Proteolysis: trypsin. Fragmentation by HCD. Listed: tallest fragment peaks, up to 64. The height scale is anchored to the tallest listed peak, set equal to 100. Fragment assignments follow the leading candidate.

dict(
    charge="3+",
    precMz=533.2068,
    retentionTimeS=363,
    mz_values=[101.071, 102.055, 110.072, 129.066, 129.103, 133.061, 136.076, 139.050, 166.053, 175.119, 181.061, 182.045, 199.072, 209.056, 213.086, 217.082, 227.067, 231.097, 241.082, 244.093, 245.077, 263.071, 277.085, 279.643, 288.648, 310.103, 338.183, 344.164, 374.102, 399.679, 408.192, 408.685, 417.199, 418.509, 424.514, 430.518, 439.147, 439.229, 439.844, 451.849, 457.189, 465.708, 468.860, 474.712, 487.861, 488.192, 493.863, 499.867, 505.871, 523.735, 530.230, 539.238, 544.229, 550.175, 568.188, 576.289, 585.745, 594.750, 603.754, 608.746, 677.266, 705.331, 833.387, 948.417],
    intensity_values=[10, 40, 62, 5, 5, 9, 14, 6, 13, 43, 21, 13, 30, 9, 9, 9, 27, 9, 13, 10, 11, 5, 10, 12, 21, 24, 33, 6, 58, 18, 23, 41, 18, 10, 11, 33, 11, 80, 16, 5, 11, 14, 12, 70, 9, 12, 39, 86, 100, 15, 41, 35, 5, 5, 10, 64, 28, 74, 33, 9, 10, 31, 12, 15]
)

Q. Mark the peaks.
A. 175.12: y1 | 338.18: y2 | 439.23: y3 | 576.29: y4 | 288.65: y4^2 | 705.33: y5 | 833.39: y6 | 417.20: y6^2 | 948.42: y7 | 474.71: y7^2 | 539.24: y8^2 | 603.75: y9^2 | 677.27: y10^2 | 451.85: y10^3 | 245.08: b2 | 279.64: y4-H2O^2 | 344.16: y5-H2O^2 | 408.19: y6-H2O^2 | 408.69: y6-NH3^2 | 465.71: y7-H2O^2 | 530.23: y8-H2O^2 | 594.75: y9-H2O^2 | 227.07: b2-H2O | 374.10: b3-H2O | 102.06: a1 | 217.08: a2 | 244.09: internal-DQ | 263.07: internal-DM[Oxidation] | 277.09: internal-M[Oxidation]E | 101.07: immonium Q | 110.07: immonium H | 136.08: immonium Y

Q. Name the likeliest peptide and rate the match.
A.
#1 EDM[Oxidation]EEDQEHTYR (0.99)